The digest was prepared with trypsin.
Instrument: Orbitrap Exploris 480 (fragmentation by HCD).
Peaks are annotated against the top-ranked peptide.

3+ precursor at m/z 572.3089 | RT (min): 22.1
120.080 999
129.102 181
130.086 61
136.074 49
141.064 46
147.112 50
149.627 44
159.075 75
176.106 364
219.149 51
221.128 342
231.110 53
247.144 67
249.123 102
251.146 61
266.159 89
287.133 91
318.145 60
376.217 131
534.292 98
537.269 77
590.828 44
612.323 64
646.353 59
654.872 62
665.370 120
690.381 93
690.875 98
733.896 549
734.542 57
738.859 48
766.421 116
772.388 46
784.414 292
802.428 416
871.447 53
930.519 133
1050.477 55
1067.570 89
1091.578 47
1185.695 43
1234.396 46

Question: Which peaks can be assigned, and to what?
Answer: y1 = 147.112 | y4 = 376.217 | y8 = 802.428 | y9 = 930.519 | y10 = 1067.570 | y10++ = 534.292 | y11++ = 590.828 | y12++ = 654.872 | y13++ = 690.381 | y14++ = 733.896 | y15++ = 784.414 | b2 = 249.123 | y1-H2O = 129.102 | y1-NH3 = 130.086 | y12-NH3++ = 646.353 | b2-H2O = 231.110 | b3-H2O = 318.145 | a2 = 221.128 | internal-SA-H2O = 141.064 | internal-SA = 159.075 | internal-LH = 251.146 | internal-HK = 266.159 | internal-SAQ = 287.133 | Imm-F = 120.080

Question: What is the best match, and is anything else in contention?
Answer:
1) FTSAQLHKPTLDTGAK	99%

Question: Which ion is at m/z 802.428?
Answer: Assignment for m/z 802.428: y8, i.e. the last 8 residues (PTLDTGAK), charge 1+.